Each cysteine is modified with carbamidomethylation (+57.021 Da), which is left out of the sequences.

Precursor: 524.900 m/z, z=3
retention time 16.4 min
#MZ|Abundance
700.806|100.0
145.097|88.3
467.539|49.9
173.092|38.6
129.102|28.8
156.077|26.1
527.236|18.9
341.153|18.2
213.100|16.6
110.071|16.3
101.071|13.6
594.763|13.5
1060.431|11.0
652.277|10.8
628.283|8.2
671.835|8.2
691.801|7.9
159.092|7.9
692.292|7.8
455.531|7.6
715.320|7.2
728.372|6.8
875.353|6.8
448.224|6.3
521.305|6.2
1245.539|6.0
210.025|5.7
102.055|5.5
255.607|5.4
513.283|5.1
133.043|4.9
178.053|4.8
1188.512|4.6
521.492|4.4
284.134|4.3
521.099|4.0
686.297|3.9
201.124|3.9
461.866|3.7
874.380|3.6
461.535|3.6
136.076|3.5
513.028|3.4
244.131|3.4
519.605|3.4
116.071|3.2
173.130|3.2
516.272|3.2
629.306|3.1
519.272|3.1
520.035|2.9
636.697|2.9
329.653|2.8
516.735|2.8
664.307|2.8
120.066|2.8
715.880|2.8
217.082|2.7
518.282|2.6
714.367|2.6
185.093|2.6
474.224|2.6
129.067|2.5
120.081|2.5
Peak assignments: y13(2+) 700.806 | a2 145.097 | y13(3+) 467.539 | b2 173.092 | y1 156.077 | y5 527.236 | y4 341.153 | y2 213.100 | Imm-H 110.071 | Imm-Q 101.071 | y11(2+) 594.763 | y10 1060.431 | y12(2+) 652.277 | y6 628.283 | y13-H2O(2+) 691.801 | Imm-W 159.092 | y13-NH3(2+) 692.292 | y7 715.320 | y8 875.353 | Imm-C(cam) 133.043 | y11 1188.512 | y3 284.134 | int. PDKGQC 686.297 | int. DK 244.131 | int. GA 129.067
Best hit: TAPDKGQCSTWGAGH
P(correct): 0.99
Modifications: only the fixed ones | Calculated monoisotopic mass: 1571.6787 Da | Matched intensity: 73% | Source protein: Mucin-6 (MUC6, Q6W4X9) | Stretches of unproven order: T1-A2, G6-Q7

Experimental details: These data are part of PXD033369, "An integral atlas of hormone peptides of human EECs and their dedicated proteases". organism=Homo sapiens. Human ileum-derived organoids with doxycycline-inducible NEUROG3 were differentiated into enteroendocrine cells to study prohormone processing. CRISPR-Cas9 knockouts of hormone-processing proteases (PCSK1, PCSK2, PCSK1/PCSK2, CPE, CPB1 and others) were compared with parental and wild-type sibling clones by peptidomics of intracellular lysates and stimulated secretomes, in technical triplicates. Recorded for this sample: genotype: wild type. The peptides were analyzed without enzymatic digestion. MS instrument: Orbitrap Exploris 480.